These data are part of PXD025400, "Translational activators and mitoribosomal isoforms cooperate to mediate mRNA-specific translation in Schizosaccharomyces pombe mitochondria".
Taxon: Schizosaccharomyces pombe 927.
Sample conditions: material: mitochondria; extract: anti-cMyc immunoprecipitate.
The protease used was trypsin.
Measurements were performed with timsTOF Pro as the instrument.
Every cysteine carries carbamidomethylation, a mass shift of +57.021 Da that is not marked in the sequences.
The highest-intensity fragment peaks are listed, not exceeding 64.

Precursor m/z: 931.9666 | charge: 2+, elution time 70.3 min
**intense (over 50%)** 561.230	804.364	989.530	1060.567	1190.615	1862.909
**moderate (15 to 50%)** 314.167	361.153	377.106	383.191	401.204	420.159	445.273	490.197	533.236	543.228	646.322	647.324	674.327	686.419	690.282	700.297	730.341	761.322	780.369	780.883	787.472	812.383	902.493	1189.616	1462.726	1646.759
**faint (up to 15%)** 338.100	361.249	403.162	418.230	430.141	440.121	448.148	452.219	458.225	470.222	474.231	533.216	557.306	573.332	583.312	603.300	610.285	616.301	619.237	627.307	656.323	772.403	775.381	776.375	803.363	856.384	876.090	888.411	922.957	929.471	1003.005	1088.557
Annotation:
y10 1060.567
b5 561.230
y9 989.530
y7 787.472
b6 674.327
y8 902.493
int ESCI 490.197
y11 1189.616
b5-18 543.228
b4 401.204
y6 686.419
y13 1462.726
b4-18 383.191
y4 445.273
b3 314.167
a6 646.322
int SCI 361.153
int AESC 448.148
b8-18 856.384
b7 803.363
y5 573.332
int DTLQ 458.225
precursor-18^2+ 922.957
y14^2+ 775.381
Best hit: IAESCIEASDTLQNLAK (99%)
Calculated monoisotopic mass: 1861.9091 Da; Matched intensity: 45%; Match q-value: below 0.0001; Precursor neutral mass: 1861.919 Da; Order not fixed by the main ion series: I1-E3, N14-K17